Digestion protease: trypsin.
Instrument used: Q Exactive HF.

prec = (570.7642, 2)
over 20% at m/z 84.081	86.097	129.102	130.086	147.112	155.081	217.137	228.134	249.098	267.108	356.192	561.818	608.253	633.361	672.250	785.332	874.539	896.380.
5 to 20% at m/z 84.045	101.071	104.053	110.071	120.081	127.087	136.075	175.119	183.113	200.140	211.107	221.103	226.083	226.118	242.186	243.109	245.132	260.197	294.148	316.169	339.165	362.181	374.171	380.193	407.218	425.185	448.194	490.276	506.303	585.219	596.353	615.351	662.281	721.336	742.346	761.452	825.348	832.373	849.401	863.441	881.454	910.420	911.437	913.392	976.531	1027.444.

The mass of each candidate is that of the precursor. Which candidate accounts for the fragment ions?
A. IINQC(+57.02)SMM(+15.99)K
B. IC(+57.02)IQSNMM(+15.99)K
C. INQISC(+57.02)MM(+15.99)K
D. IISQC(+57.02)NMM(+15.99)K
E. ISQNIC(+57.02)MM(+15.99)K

Best fit: C
The matched b and y ions number 5 for A, 4 for B, 10 for C, 4 for D and 5 for E.

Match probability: 0.95
Matched peaks: 84.045 immonium Q-NH3 | 84.081 immonium K-NH3 | 86.097 immonium L/I | 101.071 immonium Q | 104.053 immonium M | 129.102 y1-H2O | 130.086 y1-NH3 | 147.112 y1 | 200.140 a2 | 211.107 b2-NH3 | 228.134 b2 | 294.148 y2 | 339.165 b3-NH3 | 356.192 b3 | 425.185 y3 | 448.194 y7-H2O(2+) | 585.219 y4 | 608.253 y5-CH4SO | 672.250 y5 | 721.336 y6-CH4SO | 785.332 y6 | 913.392 y7 | 1027.444 y8
Further peaks fit a co-eluting peptide: EHLKPEFIK/2 at m/z 570.82, with 260.197 y2 | 267.108 b2 | 380.193 b3 | 633.361 y5 | 761.452 y6 | 874.539 y7 | 881.454 b7